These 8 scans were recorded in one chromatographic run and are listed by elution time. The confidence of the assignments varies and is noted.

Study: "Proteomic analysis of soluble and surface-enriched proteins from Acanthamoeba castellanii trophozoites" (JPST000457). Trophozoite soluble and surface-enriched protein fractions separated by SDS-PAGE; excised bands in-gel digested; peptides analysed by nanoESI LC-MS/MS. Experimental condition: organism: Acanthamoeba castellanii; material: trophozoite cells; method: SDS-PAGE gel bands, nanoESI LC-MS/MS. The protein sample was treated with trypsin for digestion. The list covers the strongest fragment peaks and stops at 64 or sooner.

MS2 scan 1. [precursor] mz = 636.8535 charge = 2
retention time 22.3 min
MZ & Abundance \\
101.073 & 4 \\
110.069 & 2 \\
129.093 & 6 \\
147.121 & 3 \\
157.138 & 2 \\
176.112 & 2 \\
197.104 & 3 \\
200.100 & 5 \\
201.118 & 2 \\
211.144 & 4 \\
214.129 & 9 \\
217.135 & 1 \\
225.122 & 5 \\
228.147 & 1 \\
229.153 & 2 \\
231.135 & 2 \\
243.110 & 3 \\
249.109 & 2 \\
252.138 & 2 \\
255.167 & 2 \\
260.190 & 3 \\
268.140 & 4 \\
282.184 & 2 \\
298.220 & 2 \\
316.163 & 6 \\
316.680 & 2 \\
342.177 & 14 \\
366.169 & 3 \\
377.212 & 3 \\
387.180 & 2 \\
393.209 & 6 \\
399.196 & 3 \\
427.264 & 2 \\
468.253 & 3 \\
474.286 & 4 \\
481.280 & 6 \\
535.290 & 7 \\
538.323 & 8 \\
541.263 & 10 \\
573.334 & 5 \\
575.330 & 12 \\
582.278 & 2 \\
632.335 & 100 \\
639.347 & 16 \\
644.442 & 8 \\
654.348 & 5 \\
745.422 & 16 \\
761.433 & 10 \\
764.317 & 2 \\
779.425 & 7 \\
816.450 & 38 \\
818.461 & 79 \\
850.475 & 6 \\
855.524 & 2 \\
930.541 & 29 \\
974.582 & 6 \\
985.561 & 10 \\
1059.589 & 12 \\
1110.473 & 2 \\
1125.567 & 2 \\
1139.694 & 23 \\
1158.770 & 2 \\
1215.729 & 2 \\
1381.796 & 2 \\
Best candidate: VNQIGSVTE(me)AIK
Match confidence: strong
Peak assignments: y2 (260.190); b3 (342.177); y4 (474.286); y5 (575.330); b6-NH3 (582.278); y7 (761.433); y8 (818.461); y10 (1059.589)

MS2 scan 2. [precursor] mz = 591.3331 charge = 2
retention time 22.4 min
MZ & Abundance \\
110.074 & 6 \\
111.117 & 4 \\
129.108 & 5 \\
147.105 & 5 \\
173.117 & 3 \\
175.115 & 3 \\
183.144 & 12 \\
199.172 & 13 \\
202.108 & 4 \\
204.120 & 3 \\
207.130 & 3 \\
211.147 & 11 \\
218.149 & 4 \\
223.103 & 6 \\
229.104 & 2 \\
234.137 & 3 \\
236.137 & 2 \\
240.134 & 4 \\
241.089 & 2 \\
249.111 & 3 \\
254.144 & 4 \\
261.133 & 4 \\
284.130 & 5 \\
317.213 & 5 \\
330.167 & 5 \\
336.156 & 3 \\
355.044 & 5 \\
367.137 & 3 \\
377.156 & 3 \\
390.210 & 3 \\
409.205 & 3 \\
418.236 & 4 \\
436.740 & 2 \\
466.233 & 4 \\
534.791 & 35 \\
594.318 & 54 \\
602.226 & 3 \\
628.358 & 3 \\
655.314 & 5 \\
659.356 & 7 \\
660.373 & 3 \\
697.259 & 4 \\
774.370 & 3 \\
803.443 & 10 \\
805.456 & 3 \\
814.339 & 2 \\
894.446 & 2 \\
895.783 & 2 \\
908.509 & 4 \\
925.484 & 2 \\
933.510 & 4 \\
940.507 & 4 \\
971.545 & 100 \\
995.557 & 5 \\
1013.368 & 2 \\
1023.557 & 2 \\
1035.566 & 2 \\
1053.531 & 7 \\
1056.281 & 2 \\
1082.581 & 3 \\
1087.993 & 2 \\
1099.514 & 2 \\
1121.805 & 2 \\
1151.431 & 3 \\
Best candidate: IPPAE(me)TLEVAK
Match confidence: weak
Also possible: IPPAETLE(me)VAK, weak
Localization is not certain.
Peak assignments (top candidate): a2 (183.144); b2 (211.147); y2 (218.149); y3 (317.213); internal-PPAE(me) (409.205); y10++ (534.791); y7 (803.443); y9 (971.545); b10 (1035.566)

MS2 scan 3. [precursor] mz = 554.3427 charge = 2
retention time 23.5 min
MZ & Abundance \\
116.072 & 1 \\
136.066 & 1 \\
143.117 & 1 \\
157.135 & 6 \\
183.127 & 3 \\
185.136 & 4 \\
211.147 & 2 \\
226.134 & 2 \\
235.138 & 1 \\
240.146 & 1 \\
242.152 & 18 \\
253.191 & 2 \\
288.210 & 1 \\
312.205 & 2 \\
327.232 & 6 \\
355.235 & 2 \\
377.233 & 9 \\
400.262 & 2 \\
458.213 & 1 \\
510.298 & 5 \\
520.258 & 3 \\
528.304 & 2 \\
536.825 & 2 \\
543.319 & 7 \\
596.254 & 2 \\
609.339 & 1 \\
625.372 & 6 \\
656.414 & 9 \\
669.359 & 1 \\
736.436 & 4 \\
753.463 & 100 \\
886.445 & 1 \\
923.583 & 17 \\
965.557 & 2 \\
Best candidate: ALGLPIE(me)RPK
Match confidence: strong
Peak assignments: a2 (157.135); b3 (242.152); b4 (355.235); y6++ (377.233); y3 (400.262); y4 (543.319); y5 (656.414); y6-NH3 (736.436); y6 (753.463); y8 (923.583)

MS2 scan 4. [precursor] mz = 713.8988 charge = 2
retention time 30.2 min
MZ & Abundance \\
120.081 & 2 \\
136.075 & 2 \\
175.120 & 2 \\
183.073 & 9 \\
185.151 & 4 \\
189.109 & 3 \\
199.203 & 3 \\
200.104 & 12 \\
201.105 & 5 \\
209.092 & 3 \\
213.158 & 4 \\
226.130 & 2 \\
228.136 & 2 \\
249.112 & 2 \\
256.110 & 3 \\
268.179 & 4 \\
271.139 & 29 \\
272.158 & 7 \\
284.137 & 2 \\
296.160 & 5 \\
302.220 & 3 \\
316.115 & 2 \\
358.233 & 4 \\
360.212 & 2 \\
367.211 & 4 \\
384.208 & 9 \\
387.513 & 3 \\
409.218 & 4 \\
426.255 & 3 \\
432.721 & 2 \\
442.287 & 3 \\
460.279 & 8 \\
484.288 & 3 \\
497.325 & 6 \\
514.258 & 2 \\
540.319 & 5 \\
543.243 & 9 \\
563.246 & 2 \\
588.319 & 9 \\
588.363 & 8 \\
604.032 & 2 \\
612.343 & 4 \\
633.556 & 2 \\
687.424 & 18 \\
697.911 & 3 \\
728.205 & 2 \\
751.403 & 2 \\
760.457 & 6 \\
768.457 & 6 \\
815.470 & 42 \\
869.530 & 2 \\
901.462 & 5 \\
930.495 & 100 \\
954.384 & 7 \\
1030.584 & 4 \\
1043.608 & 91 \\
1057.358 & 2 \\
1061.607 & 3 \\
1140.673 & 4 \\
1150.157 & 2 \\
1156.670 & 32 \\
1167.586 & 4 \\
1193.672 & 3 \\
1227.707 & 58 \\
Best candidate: AQALLDQVQSALR(me)
Match confidence: moderate
Peak assignments: b2-NH3 (183.073); b2 (200.104); internal-QV (228.136); b3 (271.139); y2 (302.220); y4 (460.279); b6 (612.343); y6 (687.424); y7 (815.470); y8 (930.495); y10 (1156.670); y11 (1227.707)

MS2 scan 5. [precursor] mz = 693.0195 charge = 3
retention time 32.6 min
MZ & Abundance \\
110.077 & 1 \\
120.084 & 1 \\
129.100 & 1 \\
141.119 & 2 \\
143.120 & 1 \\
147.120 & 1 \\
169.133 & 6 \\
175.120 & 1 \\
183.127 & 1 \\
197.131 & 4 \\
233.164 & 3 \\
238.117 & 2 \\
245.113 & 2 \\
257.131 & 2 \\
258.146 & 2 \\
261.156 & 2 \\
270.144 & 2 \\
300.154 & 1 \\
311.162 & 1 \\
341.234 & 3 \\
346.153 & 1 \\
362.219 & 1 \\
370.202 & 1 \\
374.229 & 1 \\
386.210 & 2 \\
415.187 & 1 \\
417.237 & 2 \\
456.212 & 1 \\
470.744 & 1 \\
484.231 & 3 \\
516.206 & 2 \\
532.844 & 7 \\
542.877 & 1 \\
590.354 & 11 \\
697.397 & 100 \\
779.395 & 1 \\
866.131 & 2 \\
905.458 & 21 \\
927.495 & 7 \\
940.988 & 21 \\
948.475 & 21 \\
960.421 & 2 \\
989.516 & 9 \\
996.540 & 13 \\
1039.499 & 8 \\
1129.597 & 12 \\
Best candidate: VPATDVE(me)ALKSPLMGMFEK
Match confidence: very weak
Also possible: VPATD(me)VEALKSPLMGMFEK, very weak
Localization is not certain.
Peak assignments (top candidate): imm. F (120.084); a2 (169.133); b2 (197.131); y2-H2O (258.146); internal-PAT (270.144); b5 (484.231); b8-H2O (779.395); y16++ (905.458); y17++ (940.988); y18++ (989.516); y9 (1039.499)

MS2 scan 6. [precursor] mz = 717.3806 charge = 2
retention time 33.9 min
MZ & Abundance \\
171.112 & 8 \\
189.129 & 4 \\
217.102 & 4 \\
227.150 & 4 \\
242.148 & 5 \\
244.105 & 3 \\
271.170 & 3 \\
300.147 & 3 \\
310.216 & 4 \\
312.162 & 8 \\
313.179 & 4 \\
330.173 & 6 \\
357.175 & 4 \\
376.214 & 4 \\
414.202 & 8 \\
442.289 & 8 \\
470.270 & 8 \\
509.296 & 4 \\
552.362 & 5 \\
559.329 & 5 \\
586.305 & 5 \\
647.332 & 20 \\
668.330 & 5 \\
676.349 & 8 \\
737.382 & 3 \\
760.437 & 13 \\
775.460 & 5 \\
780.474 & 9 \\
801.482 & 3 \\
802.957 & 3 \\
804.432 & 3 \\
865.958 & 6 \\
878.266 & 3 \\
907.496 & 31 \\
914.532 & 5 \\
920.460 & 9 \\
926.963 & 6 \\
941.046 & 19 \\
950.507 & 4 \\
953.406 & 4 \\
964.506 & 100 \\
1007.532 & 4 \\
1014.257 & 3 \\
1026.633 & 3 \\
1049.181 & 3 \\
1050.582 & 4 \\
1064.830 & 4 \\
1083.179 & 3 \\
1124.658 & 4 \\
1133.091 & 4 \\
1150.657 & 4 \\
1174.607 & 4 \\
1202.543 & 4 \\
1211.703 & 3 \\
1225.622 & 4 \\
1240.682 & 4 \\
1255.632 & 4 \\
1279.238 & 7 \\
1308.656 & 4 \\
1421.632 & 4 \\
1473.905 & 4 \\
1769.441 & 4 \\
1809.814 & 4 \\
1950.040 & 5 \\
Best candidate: unidentified

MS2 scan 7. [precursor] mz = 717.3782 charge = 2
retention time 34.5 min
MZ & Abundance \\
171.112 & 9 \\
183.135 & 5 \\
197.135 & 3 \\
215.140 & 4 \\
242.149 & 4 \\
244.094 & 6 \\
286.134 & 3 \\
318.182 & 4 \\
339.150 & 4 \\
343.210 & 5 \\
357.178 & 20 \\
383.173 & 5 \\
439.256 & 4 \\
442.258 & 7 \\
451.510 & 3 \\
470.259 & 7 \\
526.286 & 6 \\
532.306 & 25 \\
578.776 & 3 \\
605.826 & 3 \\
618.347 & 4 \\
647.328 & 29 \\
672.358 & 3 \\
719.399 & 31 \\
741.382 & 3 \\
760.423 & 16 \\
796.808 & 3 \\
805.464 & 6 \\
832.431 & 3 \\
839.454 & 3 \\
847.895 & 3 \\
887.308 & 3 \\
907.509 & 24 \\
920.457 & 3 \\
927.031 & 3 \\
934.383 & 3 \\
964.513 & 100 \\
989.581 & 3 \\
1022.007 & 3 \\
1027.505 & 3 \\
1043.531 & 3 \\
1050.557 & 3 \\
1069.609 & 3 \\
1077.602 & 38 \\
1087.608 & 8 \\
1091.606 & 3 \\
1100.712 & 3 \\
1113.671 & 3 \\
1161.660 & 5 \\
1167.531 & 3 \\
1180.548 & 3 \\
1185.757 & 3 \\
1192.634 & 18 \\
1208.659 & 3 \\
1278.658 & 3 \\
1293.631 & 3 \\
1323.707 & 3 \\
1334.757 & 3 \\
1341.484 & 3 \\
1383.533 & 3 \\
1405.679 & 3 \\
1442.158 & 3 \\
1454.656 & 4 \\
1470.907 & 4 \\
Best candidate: LGADLGFLDLTE(me)R
Match confidence: moderate
Also possible: LGADLGFLDLTER(me), very weak
Localization is not certain.
Peak assignments (top candidate): b2 (171.112); internal-LT (215.140); b3 (242.149); internal-GAD (244.094); y2 (318.182); b4 (357.178); b5 (470.259); y4 (532.306); y5 (647.328); y6 (760.423); y8 (964.513); y9 (1077.602); y10 (1192.634)

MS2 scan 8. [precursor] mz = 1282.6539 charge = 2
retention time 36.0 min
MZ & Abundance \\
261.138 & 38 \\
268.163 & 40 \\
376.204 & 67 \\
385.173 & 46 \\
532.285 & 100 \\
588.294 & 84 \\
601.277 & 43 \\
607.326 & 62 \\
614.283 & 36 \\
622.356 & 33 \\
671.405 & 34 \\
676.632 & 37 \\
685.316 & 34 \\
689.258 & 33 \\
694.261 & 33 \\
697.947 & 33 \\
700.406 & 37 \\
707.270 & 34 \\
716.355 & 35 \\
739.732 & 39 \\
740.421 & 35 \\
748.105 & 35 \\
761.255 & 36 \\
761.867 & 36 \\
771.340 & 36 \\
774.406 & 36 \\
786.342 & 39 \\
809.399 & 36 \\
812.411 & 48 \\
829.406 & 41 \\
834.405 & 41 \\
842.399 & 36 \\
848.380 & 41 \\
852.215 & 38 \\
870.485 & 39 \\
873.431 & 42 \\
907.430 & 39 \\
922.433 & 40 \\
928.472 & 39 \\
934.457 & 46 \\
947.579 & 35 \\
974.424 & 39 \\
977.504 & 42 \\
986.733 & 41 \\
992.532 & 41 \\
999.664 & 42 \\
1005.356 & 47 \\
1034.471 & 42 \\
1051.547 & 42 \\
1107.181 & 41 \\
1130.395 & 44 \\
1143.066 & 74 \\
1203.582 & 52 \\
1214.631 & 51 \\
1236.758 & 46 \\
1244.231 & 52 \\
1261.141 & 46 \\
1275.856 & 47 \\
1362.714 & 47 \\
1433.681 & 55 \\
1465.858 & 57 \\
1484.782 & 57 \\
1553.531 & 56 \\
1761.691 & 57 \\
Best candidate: ILENSPFFVTKEQVGGLSGPGEEK with an M+2 precursor
Match confidence: weak
Peak assignments: y7-H2O (685.316); y9 (873.431)